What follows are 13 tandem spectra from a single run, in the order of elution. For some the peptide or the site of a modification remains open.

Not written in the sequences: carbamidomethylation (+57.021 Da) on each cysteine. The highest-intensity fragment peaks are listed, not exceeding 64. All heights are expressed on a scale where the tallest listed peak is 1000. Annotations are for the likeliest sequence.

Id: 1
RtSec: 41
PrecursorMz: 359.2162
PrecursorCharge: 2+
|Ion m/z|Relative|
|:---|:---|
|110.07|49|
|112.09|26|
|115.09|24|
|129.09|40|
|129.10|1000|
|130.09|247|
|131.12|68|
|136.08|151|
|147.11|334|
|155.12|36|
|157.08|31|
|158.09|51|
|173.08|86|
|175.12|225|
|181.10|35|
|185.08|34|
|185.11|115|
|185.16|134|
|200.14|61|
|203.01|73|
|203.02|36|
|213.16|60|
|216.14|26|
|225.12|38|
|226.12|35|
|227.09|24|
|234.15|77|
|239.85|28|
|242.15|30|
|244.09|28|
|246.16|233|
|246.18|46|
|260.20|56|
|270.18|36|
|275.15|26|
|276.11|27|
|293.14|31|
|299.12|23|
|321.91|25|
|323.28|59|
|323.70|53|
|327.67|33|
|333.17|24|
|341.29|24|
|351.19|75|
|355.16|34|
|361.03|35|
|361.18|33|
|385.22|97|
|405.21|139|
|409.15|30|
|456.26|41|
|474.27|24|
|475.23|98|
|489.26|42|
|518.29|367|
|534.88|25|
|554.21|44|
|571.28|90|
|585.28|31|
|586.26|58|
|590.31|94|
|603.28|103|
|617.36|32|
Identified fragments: nothing assigned
What it could be: no reliable match

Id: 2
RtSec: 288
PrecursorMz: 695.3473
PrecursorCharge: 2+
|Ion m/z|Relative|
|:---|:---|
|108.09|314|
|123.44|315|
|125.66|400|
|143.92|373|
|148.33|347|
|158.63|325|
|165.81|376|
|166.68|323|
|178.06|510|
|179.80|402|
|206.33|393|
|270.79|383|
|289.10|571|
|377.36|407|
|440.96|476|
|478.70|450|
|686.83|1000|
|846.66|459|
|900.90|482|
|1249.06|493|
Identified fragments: nothing assigned
What it could be: unassigned

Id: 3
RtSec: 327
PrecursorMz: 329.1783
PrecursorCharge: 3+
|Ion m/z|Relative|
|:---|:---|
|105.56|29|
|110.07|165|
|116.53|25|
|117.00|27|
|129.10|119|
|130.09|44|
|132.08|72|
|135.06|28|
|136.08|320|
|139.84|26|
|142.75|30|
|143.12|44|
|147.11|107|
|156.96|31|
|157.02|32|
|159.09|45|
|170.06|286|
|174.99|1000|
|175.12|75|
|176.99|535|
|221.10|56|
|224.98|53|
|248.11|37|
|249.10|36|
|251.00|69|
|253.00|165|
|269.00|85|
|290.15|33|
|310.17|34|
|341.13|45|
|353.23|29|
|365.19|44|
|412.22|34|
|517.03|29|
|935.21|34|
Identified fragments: nothing assigned
What it could be: unassigned

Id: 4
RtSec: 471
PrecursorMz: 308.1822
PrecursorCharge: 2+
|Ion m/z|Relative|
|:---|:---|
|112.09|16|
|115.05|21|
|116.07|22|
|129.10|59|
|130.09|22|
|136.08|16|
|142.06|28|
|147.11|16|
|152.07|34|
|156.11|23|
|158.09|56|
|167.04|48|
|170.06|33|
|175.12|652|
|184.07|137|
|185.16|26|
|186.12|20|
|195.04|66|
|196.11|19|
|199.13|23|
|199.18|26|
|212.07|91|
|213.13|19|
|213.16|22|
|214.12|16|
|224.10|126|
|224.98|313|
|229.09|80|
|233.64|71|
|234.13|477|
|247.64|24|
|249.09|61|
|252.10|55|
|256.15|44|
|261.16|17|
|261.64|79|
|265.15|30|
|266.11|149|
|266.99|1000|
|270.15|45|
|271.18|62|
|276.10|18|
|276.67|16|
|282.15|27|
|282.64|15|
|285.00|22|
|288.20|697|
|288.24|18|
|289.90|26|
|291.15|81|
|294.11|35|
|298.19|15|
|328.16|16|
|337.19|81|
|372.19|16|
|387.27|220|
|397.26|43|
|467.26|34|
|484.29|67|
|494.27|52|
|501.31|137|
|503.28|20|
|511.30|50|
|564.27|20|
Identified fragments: nothing assigned
What it could be: unidentified

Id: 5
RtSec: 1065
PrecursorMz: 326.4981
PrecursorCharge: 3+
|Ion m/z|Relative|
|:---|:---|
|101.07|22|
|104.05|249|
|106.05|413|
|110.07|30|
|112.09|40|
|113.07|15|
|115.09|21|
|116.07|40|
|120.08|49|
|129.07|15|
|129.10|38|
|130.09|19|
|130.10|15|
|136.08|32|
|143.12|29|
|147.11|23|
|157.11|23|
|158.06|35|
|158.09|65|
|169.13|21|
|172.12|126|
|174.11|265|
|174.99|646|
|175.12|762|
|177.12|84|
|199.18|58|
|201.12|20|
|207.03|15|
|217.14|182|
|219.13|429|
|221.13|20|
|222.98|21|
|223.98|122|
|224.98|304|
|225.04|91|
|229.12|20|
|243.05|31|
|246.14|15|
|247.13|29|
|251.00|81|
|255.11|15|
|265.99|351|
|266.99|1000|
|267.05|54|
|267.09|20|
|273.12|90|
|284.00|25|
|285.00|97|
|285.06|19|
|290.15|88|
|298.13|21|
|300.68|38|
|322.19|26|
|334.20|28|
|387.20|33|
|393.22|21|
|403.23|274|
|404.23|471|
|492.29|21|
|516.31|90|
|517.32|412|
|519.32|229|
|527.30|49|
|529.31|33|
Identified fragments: nothing assigned
What it could be: unassigned

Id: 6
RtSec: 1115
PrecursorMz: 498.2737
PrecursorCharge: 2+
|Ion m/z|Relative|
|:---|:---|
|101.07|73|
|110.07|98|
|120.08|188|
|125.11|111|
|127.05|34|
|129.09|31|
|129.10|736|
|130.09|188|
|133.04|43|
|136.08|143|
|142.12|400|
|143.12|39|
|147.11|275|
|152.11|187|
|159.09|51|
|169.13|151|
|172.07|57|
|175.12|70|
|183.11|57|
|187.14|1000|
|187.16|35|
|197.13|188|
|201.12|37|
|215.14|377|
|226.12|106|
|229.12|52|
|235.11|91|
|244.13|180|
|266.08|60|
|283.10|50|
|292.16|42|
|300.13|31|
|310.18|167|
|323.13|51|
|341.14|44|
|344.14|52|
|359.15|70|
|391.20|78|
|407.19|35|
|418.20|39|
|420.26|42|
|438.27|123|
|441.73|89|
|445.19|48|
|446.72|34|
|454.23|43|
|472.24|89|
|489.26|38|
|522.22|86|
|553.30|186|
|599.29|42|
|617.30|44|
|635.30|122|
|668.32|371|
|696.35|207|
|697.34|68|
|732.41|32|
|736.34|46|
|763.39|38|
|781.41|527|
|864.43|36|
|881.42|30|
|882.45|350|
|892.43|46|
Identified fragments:
147.11  y1 +K
310.18  y2 +Y
438.27  y3 +K
553.30  y4 +D
668.32  y5 +D
781.41  y6 +L
391.20  y6^2
882.45  y7 +T
441.73  y7^2
215.14  b2 +LT
129.10  y1-H2O
130.09  y1-NH3
292.16  y2-H2O
420.26  y3-H2O
763.39  y6-H2O
197.13  b2-H2O
187.14  a2
489.26  precursor-H2O^2
201.12  int(LD-CO)
229.12  int(LD)
244.13  int(DK)
344.14  int(LDD)
359.15  int(DDK)
407.19  int(DKY)
445.19  int(TLDD)
472.24  int(LDDK)
522.22  int(DDKY)
136.08  Imm-Y
What it could be:
1. LTLDDKYK (confident)
Modified residues: none

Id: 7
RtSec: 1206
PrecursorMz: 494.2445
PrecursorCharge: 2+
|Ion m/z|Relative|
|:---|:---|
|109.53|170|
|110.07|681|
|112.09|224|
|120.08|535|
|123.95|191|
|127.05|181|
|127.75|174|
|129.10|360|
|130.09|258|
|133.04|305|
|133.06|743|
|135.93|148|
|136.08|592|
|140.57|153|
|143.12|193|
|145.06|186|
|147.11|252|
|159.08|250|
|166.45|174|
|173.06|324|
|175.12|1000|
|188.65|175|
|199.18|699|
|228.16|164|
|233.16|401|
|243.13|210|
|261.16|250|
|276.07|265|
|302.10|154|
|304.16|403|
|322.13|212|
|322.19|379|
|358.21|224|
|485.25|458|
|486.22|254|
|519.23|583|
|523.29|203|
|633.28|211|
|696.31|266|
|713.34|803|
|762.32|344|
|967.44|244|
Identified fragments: nothing assigned
What it could be: unidentified

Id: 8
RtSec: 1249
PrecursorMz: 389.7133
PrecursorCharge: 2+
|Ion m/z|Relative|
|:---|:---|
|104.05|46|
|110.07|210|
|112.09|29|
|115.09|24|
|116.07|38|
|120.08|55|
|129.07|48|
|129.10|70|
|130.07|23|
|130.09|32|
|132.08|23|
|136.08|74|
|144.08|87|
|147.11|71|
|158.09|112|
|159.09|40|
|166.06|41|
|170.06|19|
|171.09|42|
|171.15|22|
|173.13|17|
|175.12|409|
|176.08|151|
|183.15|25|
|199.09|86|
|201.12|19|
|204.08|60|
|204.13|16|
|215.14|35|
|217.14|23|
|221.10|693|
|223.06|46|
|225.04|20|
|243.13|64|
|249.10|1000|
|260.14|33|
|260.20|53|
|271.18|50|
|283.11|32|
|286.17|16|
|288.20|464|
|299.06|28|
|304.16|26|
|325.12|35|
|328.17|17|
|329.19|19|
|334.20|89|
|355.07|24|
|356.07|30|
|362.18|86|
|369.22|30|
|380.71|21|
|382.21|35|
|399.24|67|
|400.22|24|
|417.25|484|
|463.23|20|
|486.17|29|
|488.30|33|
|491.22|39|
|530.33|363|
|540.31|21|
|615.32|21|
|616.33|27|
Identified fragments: nothing assigned
What it could be: no confident match

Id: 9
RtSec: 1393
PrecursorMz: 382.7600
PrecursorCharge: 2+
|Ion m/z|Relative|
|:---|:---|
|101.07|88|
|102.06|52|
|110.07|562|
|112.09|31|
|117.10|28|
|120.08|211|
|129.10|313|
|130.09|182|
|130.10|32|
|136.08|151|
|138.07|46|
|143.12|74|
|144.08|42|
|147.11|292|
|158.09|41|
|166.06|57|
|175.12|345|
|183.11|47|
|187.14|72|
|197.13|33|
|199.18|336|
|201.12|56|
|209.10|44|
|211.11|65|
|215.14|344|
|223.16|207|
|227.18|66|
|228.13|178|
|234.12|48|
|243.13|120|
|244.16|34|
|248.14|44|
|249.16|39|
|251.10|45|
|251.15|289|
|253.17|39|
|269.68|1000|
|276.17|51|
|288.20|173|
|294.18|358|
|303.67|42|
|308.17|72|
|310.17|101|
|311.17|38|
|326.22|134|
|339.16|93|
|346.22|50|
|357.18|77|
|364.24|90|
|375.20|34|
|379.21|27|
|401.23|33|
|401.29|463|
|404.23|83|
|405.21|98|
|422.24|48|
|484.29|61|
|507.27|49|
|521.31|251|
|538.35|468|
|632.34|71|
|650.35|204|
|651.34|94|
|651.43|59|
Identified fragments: nothing assigned
What it could be: no reliable match

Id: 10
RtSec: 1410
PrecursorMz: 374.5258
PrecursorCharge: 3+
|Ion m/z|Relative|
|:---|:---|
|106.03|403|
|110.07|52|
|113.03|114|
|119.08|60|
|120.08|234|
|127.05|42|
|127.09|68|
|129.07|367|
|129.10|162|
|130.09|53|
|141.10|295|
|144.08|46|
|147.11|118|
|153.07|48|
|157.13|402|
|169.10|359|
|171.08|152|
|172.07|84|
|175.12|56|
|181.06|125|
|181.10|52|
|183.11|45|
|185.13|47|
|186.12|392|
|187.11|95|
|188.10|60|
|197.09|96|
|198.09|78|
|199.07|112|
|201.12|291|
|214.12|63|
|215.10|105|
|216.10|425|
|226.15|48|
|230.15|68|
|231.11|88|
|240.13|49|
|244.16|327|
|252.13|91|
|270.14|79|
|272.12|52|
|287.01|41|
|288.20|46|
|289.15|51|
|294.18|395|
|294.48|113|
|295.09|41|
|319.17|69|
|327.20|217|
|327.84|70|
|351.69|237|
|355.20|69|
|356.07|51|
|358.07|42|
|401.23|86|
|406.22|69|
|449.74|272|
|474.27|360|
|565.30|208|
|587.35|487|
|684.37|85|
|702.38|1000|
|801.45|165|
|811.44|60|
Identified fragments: nothing assigned
What it could be: no confident match

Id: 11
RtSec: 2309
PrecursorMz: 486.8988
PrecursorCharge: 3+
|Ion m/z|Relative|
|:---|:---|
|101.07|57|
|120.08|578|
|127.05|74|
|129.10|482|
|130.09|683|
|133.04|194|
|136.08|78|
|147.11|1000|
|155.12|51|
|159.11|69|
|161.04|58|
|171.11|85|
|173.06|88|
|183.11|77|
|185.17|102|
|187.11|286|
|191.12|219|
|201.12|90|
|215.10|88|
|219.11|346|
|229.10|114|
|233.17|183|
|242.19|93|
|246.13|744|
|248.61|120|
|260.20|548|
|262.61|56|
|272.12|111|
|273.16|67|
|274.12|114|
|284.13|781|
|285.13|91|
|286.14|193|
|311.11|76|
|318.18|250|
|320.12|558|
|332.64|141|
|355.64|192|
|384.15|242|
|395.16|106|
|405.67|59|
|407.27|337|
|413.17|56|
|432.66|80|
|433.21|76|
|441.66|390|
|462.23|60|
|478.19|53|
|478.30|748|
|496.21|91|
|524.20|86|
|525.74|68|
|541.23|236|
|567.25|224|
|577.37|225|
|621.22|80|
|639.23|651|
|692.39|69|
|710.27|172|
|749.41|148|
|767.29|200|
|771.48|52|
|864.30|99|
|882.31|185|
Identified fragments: nothing assigned
What it could be: no reliable match

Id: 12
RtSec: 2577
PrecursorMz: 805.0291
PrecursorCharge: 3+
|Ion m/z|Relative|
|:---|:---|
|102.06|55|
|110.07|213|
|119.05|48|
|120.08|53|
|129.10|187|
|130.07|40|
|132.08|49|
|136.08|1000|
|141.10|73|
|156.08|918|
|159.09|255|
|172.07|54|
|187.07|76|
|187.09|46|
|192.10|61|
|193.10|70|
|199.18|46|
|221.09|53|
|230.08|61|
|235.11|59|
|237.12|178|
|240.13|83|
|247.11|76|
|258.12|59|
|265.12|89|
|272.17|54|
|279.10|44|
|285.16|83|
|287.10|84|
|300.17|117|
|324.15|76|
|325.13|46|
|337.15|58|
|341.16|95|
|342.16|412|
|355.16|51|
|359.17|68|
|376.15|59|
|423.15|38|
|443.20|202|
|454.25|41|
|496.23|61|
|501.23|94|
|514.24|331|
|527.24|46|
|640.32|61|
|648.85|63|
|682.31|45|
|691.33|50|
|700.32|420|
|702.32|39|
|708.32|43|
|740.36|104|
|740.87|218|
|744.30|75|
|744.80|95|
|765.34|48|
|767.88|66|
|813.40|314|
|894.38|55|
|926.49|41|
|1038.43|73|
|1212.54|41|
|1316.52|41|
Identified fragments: nothing assigned
What it could be: no reliable match

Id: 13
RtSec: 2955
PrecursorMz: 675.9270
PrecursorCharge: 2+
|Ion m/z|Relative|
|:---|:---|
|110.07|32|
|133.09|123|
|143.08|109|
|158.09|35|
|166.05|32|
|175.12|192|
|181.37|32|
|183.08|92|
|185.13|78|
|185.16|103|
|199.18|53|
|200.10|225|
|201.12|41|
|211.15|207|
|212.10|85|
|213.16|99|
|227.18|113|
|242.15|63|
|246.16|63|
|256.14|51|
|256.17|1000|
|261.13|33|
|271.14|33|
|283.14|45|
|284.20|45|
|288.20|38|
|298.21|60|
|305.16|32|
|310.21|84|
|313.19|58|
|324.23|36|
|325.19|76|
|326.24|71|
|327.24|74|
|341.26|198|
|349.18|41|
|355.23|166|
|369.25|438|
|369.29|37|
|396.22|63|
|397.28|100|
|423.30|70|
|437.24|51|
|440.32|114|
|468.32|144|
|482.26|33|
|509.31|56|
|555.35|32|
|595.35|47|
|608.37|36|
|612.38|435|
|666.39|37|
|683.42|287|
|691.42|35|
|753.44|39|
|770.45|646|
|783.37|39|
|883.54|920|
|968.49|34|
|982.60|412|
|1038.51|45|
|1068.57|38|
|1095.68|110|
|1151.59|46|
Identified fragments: nothing assigned
What it could be: unassigned

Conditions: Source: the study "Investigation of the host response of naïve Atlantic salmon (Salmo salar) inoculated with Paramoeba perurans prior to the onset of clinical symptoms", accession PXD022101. The biological source of the sample is Salmo salar. Naive Atlantic salmon were challenged with the amoeba Paramoeba perurans, the cause of amoebic gill disease, and gill and serum were sampled from unchallenged controls and at 2, 3, 4, 7, 9, 11 and 14 days post-inoculation (four fish per timepoint). Label-free proteomics compared each timepoint with naive controls to characterise the early host immune response. This deposit holds serum runs only. Serum diluted in Tris/SDS buffer, reduced with DTT, FASP clean-up, iodoacetamide alkylation, trypsin digestion, C18 StageTip desalting; 60 min C18 nanoLC gradient, Q Exactive data-dependent top-12 HCD, label-free. Conditions of this sample: material: blood serum. Enzymatic digestion was performed using trypsin. MS/MS on Q Exactive, fragmentation by HCD.